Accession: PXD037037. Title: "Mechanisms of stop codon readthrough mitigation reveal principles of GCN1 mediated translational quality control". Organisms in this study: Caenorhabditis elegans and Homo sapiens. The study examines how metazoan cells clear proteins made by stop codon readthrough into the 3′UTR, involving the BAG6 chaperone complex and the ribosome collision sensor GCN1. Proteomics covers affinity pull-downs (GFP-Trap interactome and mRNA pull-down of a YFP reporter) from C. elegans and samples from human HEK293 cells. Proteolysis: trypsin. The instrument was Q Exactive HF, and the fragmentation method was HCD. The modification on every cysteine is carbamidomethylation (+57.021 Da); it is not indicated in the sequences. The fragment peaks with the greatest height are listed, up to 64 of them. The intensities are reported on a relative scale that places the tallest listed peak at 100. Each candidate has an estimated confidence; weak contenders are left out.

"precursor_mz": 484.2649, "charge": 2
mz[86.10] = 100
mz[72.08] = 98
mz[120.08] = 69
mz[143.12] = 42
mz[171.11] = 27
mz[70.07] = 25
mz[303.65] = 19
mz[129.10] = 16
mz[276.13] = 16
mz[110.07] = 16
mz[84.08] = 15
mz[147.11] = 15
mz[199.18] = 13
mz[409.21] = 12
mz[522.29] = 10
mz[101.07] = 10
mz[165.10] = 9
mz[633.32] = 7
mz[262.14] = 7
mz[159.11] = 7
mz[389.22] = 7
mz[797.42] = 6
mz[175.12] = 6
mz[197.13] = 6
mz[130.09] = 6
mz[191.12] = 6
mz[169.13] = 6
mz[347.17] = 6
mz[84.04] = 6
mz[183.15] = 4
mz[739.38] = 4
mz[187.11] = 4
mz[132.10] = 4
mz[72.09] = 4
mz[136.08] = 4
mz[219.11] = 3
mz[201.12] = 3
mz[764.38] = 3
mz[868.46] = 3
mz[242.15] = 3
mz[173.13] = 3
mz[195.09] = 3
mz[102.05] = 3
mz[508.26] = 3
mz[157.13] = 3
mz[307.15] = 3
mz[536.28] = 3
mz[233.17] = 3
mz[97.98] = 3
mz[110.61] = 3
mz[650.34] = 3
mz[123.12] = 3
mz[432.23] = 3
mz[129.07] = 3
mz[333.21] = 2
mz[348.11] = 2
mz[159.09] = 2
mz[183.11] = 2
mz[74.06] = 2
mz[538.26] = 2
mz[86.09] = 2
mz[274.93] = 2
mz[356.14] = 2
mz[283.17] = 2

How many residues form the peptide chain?
Number of residues: 8.

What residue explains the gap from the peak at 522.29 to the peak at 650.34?
A gap of 128.05 fits glutamine (Q), residue mass 128.06.

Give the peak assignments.
y1+ +K = 147.11, y2+ +D = 262.14, y3+ +F = 409.21, y4+ +L = 522.29, y5+ +Q = 650.34, y6+ +F = 797.42, y7+ +A = 868.46, b2+ +VA = 171.11, y1-H2O+ = 129.10, y1-NH3+ = 130.09, y5-NH3+ = 633.32, a2+ = 143.12, internal AF-CO = 191.12, internal AF = 219.11, internal QL = 242.15, internal FQ = 276.13, internal AFQ = 347.17, internal FQL = 389.22, imm. V = 72.08, imm. Q-NH3 = 84.04, imm. K-NH3 = 84.08, imm. L/I = 86.10, imm. Q = 101.07, imm. F = 120.08

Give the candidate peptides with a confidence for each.
#1 VAFQLFDK (prob. 99%)